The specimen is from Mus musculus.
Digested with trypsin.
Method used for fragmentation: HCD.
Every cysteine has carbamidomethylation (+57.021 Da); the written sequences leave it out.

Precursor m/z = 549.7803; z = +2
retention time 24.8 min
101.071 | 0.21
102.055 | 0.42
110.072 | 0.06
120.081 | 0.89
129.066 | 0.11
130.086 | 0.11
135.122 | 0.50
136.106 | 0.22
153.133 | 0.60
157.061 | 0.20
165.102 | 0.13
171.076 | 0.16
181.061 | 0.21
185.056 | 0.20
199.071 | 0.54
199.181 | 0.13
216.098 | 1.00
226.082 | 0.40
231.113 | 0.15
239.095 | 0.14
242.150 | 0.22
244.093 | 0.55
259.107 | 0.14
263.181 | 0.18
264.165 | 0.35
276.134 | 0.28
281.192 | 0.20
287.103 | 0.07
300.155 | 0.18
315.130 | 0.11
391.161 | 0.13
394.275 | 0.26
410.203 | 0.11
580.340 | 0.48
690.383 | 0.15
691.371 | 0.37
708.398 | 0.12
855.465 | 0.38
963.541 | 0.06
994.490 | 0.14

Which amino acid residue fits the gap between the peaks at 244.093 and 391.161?
Observed 147.068, residue mass 147.068, matched to phenylalanine (F).

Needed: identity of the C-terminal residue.
Lysine (K)

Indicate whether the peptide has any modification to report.
Yes. On the peptide: a heavy SILAC label on K9.

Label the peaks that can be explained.
153.13 (y1 +K(+6.02)) | 281.19 (y2 +Q) | 394.28 (y3 +L) | 580.34 (y5 +GE) | 708.40 (y6 +Q) | 855.47 (y7 +F) | 244.09 (b2 +NE) | 391.16 (b3 +F) | 135.12 (y1-H2O) | 136.11 (y1-NH3) | 263.18 (y2-H2O) | 264.17 (y2-NH3) | 690.38 (y6-H2O) | 691.37 (y6-NH3) | 226.08 (b2-H2O) | 216.10 (a2) | 242.15 (internal LQ) | 276.13 (internal FQ) | 300.16 (internal GEL) | 315.13 (internal QGE) | 101.07 (immonium Q) | 102.06 (immonium E) | 120.08 (immonium F)

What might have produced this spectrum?
NEFQGELQK(+6.02)
How sure: very high
Close rivals: -

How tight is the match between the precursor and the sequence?
The theoretical m/z is 549.7797, which gives an error of +1.1 ppm.

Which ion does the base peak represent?
m/z 216.098 corresponds to a2, i.e. the first 2 residues (NE), charge 1+, minus CO.

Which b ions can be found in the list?
b2 and b3.

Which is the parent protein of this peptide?
Golgi membrane protein 1 (Golm1, Q91XA2), residues 68 to 76.